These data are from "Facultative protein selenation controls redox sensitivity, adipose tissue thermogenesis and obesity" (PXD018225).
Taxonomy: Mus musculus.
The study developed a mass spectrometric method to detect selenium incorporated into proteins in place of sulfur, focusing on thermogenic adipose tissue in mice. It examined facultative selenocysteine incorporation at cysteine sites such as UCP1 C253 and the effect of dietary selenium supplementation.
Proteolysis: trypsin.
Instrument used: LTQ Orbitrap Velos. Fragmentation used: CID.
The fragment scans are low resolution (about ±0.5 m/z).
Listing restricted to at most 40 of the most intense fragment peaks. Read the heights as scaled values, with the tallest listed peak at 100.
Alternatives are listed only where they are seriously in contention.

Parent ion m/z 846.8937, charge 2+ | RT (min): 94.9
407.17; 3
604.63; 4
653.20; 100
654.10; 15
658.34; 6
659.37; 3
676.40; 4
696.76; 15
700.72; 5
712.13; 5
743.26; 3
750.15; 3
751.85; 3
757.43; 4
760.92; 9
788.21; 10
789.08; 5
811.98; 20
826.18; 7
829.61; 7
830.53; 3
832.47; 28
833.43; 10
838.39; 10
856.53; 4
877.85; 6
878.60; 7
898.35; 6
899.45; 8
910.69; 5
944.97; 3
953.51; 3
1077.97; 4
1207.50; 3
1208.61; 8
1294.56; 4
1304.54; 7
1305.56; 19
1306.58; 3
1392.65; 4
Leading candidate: [Acetyl]-MQSPPPDPLGDC[Nethylmaleimide]LR (0.90)
Calculated mass: 1691.7647 Da | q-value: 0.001 | Source protein: Transmembrane protein 120A (Tmem120a, Q8C1E7) | Protein positions: 1-14 | Organism: Mus musculus | Observed mass: 1691.773 Da | Residues the ladder does not order: M1-Q2, P5-D7, P8-R14
Fragment ions: 898.35 = y7 | 1207.50 = y10 +PPD | 1304.54 = y11 +P | 653.20 = y11(2+) | 696.76 = y12(2+) +S